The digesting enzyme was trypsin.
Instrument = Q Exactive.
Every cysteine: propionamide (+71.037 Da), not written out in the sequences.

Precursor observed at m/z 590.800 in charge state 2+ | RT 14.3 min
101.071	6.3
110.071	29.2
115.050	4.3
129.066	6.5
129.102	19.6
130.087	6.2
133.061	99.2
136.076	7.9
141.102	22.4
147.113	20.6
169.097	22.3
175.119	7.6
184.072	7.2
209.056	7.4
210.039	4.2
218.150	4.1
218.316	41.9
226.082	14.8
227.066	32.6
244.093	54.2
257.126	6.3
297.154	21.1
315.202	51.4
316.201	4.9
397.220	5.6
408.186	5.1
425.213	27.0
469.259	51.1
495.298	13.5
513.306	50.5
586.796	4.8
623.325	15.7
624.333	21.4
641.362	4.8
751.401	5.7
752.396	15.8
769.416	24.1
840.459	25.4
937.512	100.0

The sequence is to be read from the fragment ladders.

Taking the precursor at m/z 590.800 with its charge of 2+, we get a neutral mass of 1179.585 Da.

y ions, from the C-terminus, starting at water plus a proton (19.018):
y1 147.113: +128.095 = K
y2 218.150: +71.037 = A
y3 315.202: +97.052 = P
y5 513.306: +198.104 = a mass that would fit P + T
y6 641.362: +128.056 = Q
y7 769.416: +128.054 = Q
y8 840.459: +71.043 = A
y9 937.512: +97.053 = P
What is left from the last y ion to MH+: 243.08 = a mass that would fit D + Q, or E + N

Putting the steps together: {243.08}PAQQ{198.104}PAK. This is not a full sequence.

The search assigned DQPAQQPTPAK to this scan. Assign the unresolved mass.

243.08 Da is DQ, whose residues add up to 243.086.
198.104 Da is PT, whose residues add up to 198.100.
Whole peptide: calculated 1179.588 Da, measured 1179.585.

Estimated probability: 90%
Ion assignments:
- y1 +K, 147.11
- y2 +A, 218.15
- y3 +P, 315.20
- y5 +PT, 513.31
- y6 +Q, 641.36
- y7 +Q, 769.42
- y8 +A, 840.46
- y9 +P, 937.51
- y9²⁺, 469.26
- b2 +DQ, 244.09
- y1-H2O, 129.10
- y1-NH3, 130.09
- y5-H2O, 495.30
- y6-NH3, 624.33
- y7-NH3, 752.40
- b2-H2O, 226.08
- b2-NH3, 227.07
- int(PA-CO), 141.10
- int(PA), 169.10
- int(QQ), 257.13
- int(QPA), 297.15
- int(QPAQ), 425.21
- imm Q, 101.07